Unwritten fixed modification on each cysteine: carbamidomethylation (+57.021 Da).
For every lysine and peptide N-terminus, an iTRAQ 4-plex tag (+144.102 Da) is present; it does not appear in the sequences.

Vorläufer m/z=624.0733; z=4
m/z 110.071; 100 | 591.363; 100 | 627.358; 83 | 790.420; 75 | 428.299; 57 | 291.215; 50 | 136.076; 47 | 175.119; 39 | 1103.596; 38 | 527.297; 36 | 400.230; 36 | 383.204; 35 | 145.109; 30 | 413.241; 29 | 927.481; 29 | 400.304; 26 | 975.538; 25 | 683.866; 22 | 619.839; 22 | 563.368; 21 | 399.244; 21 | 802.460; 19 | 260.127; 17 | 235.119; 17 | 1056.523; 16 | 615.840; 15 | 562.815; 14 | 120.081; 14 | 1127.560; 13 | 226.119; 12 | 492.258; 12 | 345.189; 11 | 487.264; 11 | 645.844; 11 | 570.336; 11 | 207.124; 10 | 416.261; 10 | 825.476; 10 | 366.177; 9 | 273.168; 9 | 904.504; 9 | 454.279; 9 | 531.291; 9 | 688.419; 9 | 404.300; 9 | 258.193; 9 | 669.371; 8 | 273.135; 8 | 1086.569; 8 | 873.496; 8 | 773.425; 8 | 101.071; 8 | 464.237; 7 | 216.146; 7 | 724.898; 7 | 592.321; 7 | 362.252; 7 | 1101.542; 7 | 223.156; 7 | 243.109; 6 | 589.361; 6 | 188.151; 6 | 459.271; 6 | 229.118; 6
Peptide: LGLYPHIDANQAEHYGGIPQR
Estimated confidence: high, 99%
Other contenders: none close
Calculated monoisotopic mass: 2492.2682 Da; Explained intensity: 70%; Backbone bonds with an ion: 16 of 20; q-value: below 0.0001; Source protein: Hyaluronidase PH-20 (Spam1, P48794); Protein positions: 96-116; Protein's organism: Mus musculus; Precursor neutral mass: 2492.264 Da
Fragment ions: 101.071 -> Q immonium; 110.071 -> H immonium; 136.076 -> Y immonium; 145.109 -> cleaved tag; 175.119 -> y1; 207.124 -> int PH-CO; 226.119 -> int PQ; 229.118 -> int ID; 235.119 -> int PH; 243.109 -> int NQ; 258.193 -> b1; 366.177 -> int HID; 383.204 -> y3-NH3; 400.230 -> y3; 400.304 -> a3; 413.241 -> b6++; 428.299 -> b3; 527.297 -> b8++; 562.815 -> b9++; 563.368 -> a4; 570.336 -> y5; 591.363 -> b4; 619.839 -> b10++; 627.358 -> y6; 683.866 -> b11++; 688.419 -> b5; 790.420 -> y7; 825.476 -> b6; 927.481 -> y8; 1056.523 -> y9; 1127.560 -> y10

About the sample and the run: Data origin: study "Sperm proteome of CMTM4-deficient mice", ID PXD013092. Sample species: Mus musculus. Experimental condition: material: sperm; itraq mix: Cmtm4 knockout and wild type. Digestion protease: trypsin. Tandem mass spectra were obtained on Q Exactive.